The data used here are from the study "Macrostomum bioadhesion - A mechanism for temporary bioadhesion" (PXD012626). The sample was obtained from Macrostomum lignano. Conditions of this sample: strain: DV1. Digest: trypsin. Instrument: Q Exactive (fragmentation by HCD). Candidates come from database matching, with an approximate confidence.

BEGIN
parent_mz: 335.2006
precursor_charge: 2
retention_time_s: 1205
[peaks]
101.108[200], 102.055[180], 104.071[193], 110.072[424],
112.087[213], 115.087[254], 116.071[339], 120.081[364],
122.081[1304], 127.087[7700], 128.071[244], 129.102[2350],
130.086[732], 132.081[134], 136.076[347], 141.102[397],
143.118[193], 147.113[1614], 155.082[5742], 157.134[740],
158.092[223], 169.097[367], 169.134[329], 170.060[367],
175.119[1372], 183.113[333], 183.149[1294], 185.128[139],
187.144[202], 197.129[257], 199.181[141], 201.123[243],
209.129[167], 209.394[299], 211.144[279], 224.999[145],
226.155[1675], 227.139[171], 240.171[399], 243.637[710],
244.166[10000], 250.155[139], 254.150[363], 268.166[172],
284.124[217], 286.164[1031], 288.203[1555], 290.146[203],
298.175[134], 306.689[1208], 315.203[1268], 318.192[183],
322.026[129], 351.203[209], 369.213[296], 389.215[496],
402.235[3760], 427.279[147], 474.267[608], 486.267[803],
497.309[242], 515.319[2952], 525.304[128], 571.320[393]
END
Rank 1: GPISAPK
Conf.: 99%
Modifications: none
Calculated mass: 668.3857 Da
Bond coverage: 6 of 6
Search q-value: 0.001
Peak annotations:
147.113 y1
244.166 y2
315.203 y3
402.235 y4
515.319 y5
306.689 y6²⁺
155.082 b2
268.166 b3
129.102 y1-H2O
130.086 y1-NH3
226.155 y2-H2O
227.139 y2-NH3
298.175 y3-NH3
497.309 y5-H2O
250.155 b3-H2O
127.087 a2
240.171 a3
141.102 int. AP-CO
169.097 int. AP
183.113 int. IS-H2O
183.149 int. PI-CO
201.123 int. IS
211.144 int. PI
369.213 int. PISA
101.108 imm. K